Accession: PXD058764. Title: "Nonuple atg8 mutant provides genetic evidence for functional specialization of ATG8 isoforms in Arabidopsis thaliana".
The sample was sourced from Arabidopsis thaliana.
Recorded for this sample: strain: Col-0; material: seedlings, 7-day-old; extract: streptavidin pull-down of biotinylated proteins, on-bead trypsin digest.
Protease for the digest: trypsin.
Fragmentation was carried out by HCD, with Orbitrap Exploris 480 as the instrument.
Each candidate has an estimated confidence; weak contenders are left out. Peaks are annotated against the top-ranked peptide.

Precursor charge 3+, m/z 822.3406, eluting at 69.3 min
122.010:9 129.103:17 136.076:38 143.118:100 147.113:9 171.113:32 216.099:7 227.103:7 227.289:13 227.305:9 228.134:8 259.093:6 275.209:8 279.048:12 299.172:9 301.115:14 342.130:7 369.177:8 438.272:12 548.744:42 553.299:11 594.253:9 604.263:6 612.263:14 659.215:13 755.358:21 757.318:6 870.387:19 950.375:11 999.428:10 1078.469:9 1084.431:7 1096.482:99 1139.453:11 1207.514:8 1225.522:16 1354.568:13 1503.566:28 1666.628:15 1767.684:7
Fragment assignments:
ion	m/z
y1-H2O	129.103
imm. Y	136.076
a2	143.118
y1	147.113
b2	171.113
internal NT	216.099
internal EP	227.103
internal VQ	228.134
internal EE	259.093
y2	275.209
internal C[+45.9877]E	279.048
b3	299.172
internal QGD	301.115
internal PED	342.130
y6-H2O 2+	369.177
y3	438.272
y9 2+	548.744
y4	553.299
y10-H2O 2+	604.263
internal PEDSDD	659.215
y6	755.358
y7	870.387
y8	999.428
y9-H2O	1078.469
y9	1096.482
y19-NH3 2+	1139.453
y10-H2O	1207.514
y10	1225.522
y11	1354.568
y12	1503.566
y13	1666.628
y14	1767.684
Hits:
1. AVQGDLNTYC[+45.9877]EEPEDSDDYKK, probability 0.99
Molecular formula: C102H153N25O42S2
Explained intensity: 89%
Observed mass: 2464.000 Da
Order taken from the database: A1-V2, G4-N7, S16-D17